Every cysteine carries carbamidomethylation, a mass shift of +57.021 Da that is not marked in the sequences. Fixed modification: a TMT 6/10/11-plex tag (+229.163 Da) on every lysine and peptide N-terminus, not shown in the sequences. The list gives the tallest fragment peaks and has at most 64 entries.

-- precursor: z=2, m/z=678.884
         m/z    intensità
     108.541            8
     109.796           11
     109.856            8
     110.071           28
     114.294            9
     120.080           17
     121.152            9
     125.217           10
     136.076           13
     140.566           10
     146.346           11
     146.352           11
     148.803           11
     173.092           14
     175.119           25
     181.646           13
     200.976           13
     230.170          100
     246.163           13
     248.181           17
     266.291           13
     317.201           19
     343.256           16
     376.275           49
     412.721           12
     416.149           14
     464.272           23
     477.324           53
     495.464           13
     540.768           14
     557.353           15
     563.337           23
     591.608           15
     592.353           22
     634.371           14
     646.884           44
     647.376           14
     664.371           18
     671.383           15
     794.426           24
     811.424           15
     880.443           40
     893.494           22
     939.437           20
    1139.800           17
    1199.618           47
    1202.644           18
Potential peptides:
  SFVAMDTK: very strong
Modified residues: only the fixed ones
Intensity explained: 42%
Bonds covered: 7 of 7
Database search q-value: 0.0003
Protein match: VWFA domain-containing protein (VWA8, A0ABI7Y807)
Taxon: Felis catus
Precursor neutral mass: 1355.753 Da
Order not shown by the fragments: none
Interpreted peaks:
230.170 → tag ion
477.324 → y2
376.275 → y1
880.443 → b6
794.426 → y5
464.272 → b2
563.337 → b3
592.353 → y3
893.494 → y6
317.201 → b1
120.080 → F immonium
634.371 → b4

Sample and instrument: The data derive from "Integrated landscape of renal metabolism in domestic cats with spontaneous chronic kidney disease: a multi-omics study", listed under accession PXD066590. Species of origin: Felis catus. Conditions of this sample: material: kidney medulla. For digestion, trypsin was used. Acquisition instrument: Orbitrap Fusion Lumos.